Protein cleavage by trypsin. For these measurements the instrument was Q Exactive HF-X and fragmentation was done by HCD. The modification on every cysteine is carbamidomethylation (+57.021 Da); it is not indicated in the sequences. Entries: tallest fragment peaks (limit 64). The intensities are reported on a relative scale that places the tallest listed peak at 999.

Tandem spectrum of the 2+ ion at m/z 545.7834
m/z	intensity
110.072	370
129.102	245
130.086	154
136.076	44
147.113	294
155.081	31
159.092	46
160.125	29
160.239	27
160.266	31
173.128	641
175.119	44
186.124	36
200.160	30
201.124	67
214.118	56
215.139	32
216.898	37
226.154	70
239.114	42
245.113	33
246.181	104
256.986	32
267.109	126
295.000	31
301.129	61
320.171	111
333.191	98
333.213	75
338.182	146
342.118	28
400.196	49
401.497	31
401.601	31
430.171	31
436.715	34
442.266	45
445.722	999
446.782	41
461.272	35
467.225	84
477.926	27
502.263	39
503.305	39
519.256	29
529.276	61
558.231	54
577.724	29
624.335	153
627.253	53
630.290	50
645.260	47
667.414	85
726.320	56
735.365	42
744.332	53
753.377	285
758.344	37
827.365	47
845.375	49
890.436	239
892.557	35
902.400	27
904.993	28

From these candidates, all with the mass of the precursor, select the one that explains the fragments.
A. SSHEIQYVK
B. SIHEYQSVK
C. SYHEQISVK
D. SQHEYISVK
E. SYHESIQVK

Choice B, SIHEYQSVK. The matched b and y ions number 4 for A, 15 for B, 7 for C, 7 for D and 4 for E.

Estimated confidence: 90%
Annotated peaks: imm(H) (110.072) | y1-H2O (129.102) | y1-NH3 (130.086) | imm(Y) (136.076) | y1 (147.113) | a2 (173.128) | b2 (201.124) | int(HE-CO) (239.114) | y2 (246.181) | int(HE) (267.109) | b3-H2O (320.171) | y3 (333.213) | b3 (338.182) | int(HEY) (430.171) | y7-H2O 2+ (436.715) | y7 2+ (445.722) | y4 (461.272) | b4 (467.225) | y8 2+ (502.263) | int(HEYQ) (558.231) | y5 (624.335) | b5 (630.290) | y6-H2O (735.365) | y6 (753.377) | b6 (758.344) | b7-H2O (827.365) | b7 (845.375) | y7 (890.436)